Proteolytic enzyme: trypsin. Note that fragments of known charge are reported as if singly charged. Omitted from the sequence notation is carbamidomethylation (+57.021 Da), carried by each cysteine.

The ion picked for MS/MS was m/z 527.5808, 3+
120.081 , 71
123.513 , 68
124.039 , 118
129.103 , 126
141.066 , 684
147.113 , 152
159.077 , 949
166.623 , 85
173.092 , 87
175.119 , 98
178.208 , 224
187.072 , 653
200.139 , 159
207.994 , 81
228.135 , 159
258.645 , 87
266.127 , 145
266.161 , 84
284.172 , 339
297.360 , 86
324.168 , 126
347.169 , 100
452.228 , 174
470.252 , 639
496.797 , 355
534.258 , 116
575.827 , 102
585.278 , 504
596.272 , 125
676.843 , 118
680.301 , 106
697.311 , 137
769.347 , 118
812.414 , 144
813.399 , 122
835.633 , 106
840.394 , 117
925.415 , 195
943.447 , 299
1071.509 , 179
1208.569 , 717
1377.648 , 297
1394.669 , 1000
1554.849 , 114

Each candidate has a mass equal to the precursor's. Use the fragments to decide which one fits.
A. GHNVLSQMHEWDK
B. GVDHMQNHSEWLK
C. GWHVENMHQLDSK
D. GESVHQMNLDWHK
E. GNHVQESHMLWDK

Option D.

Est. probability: 99%
Matched peaks:
- y1-18, 129.10
- y1, 147.11
- a2, 159.08
- b2, 187.07
- internal NL-28, 200.14
- internal NL, 228.14
- internal HQ, 266.13
- y2-18, 266.16
- y2, 284.17
- internal SVH, 324.17
- internal SVHQ, 452.23
- y3, 470.25
- y4, 585.28
- y9-17^2+, 596.27
- y6, 812.41
- y7, 943.45
- y8, 1071.51
- y9, 1208.57
- y11-17, 1377.65
- y11, 1394.67